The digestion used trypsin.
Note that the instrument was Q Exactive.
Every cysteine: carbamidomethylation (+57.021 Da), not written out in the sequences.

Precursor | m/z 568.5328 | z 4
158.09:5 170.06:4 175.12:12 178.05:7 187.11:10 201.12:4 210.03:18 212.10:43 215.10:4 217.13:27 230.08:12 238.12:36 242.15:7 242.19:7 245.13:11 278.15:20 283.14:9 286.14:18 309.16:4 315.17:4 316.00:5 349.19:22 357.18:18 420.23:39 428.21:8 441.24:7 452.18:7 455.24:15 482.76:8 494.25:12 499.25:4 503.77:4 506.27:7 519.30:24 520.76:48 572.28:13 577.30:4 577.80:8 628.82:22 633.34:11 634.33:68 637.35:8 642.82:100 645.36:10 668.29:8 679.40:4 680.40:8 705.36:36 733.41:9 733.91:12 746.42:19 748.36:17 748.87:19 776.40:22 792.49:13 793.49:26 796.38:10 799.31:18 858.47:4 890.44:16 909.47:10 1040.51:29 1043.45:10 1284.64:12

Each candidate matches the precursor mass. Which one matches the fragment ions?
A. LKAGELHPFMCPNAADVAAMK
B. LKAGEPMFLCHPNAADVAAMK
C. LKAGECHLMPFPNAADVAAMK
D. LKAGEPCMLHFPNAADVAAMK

Final answer: C, LKAGECHLMPFPNAADVAAMK. Matches among the b and y ions: 14 for A, 14 for B, 19 for C and 14 for D.

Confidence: 99%
Fragment annotation:
* 642.82 = b11++
* 634.33 = y6
* 520.76 = b9++
* 212.10 = internal PN
* 420.23 = y4
* 705.36 = y7
* 1040.51 = b9
* 217.13 = internal PF-CO
* 519.30 = y5
* 349.19 = y3
* 776.40 = y8
* 278.15 = y2
* 748.87 = b13++ iso1
* 357.18 = internal AADV
* 286.14 = internal ADV
* 748.36 = b13++
* 890.44 = y9
* 455.24 = b8++
* 494.25 = y10++
* 1284.64 = b11
* 245.13 = internal PF
* 796.38 = b7
* 187.11 = internal DV-CO
* 909.47 = b8
* 283.14 = internal PNA
* 242.19 = b2
* 242.15 = internal VAA
* 309.16 = y6-NH3++
* 215.10 = internal DV
* 499.25 = b13+++